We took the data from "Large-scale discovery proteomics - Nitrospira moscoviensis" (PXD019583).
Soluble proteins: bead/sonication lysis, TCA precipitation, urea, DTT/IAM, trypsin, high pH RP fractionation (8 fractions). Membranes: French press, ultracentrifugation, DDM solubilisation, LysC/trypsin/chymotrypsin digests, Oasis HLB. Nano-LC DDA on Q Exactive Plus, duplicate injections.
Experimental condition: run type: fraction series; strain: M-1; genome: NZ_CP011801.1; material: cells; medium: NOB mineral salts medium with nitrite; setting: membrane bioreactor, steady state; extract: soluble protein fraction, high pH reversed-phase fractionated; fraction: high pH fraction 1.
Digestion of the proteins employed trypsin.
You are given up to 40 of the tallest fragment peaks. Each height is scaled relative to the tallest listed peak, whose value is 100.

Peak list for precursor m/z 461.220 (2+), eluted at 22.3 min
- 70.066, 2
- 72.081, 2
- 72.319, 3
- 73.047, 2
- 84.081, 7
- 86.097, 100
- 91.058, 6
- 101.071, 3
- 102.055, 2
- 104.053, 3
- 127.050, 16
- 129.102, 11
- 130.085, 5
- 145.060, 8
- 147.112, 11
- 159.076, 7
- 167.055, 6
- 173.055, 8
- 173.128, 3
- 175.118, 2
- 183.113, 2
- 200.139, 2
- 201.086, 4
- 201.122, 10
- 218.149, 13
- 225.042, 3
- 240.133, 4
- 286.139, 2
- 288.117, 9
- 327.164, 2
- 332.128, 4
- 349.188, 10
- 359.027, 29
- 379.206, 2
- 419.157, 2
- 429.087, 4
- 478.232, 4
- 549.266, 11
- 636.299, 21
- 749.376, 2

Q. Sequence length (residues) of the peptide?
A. 9 residues.

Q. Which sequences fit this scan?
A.
1. GDLSAEMAK	almost certain, 99%

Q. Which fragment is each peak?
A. {"84.081": "K-NH3 immonium", "86.097": "L/I immonium", "102.055": "E immonium", "104.053": "M immonium", "129.102": "y1-H2O", "130.085": "y1-NH3", "145.060": "a2", "147.112": "y1", "159.076": "internal SA", "173.055": "b2", "200.139": "y2-H2O", "201.086": "internal AE", "201.122": "y2-NH3", "218.149": "y2", "286.139": "b3", "288.117": "internal SAE", "332.128": "internal AEM", "349.188": "y3", "419.157": "internal SAEM", "478.232": "y4", "549.266": "y5", "636.299": "y6", "749.376": "y7"}